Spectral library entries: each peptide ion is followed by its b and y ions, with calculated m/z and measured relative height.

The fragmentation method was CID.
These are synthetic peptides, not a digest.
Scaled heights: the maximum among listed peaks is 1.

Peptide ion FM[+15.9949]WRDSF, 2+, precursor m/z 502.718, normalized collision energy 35
productMz=166.086, y=0.130, label=y1
productMz=253.118, y=0.030, label=y2
productMz=295.111, y=0.110, label=b2
productMz=319.149, y=0.010, label=b4++
productMz=355.666, y=0.040, label=y5++
productMz=368.145, y=0.010, label=y3
productMz=376.663, y=0.050, label=b5++
productMz=420.179, y=0.780, label=b6++
productMz=429.184, y=1.000, label=y6++
productMz=481.190, y=0.060, label=b3
productMz=524.246, y=0.060, label=y4
productMz=637.292, y=0.030, label=b4
productMz=710.326, y=0.600, label=y5
productMz=752.318, y=0.050, label=b5
productMz=839.350, y=0.130, label=b6
productMz=857.361, y=0.060, label=y6

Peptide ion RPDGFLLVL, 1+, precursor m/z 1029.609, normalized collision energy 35
productMz=369.188, y=1.000, label=b3
productMz=426.210, y=0.040, label=b4
productMz=457.338, y=0.020, label=y4
productMz=573.278, y=0.070, label=b5
productMz=661.428, y=0.020, label=y6
productMz=686.362, y=0.060, label=b6
productMz=799.446, y=0.330, label=b7
productMz=873.508, y=0.060, label=y8
productMz=898.515, y=1.000, label=b8

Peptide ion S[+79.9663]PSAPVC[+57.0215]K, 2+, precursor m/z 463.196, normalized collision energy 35
productMz=147.113, y=0.060, label=y1
productMz=252.136, y=0.020, label=y4++
productMz=265.058, y=0.340, label=b2
productMz=307.143, y=0.330, label=y2
productMz=331.171, y=0.040, label=y6++
productMz=352.090, y=0.080, label=b3
productMz=379.697, y=0.050, label=y7++
productMz=406.212, y=0.710, label=y3
productMz=423.128, y=0.540, label=b4
productMz=503.265, y=1.000, label=y4
productMz=574.302, y=0.200, label=y5
productMz=619.249, y=0.160, label=b6
productMz=661.334, y=0.310, label=y6
productMz=779.279, y=0.130, label=b7